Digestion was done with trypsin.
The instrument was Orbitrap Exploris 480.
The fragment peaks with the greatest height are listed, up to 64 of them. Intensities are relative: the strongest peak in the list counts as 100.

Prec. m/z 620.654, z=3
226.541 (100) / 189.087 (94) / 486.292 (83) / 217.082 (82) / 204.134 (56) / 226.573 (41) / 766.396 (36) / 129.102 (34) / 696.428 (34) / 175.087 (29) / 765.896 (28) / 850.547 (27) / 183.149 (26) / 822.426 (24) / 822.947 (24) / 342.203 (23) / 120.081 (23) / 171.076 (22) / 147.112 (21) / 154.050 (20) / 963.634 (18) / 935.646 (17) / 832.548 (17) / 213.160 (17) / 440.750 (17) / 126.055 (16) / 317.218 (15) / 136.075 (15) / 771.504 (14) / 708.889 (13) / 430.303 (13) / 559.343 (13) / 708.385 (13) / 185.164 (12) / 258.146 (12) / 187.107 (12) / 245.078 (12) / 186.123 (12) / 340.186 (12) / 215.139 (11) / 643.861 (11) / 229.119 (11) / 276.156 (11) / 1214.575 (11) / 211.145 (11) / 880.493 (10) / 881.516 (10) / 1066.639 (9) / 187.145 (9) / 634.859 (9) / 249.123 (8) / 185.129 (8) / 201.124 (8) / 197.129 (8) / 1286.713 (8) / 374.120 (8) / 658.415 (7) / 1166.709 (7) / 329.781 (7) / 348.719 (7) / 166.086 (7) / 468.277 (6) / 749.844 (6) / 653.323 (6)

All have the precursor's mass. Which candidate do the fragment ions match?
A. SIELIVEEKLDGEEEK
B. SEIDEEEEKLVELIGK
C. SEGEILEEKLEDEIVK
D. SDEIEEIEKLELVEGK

B, that is, SEIDEEEEKLVELIGK. Matching b and y ions: 4 for A, 12 for B, 3 for C and 5 for D.

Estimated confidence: 99%
Peak assignments: 129.102 y1-H2O | 147.112 y1 | 186.123 y2-H2O | 187.107 y2-NH3 | 189.087 a2 | 204.134 y2 | 217.082 b2 | 317.218 y3 | 342.203 LVE internal | 374.120 DEE internal | 430.303 y4 | 559.343 y5 | 634.859 y11-H2O++ | 643.861 y11++ | 658.415 y6 | 708.385 y12++ | 708.889 y12++ isotope | 765.896 y13++ | 766.396 y13++ isotope | 771.504 y7 | 1286.713 y11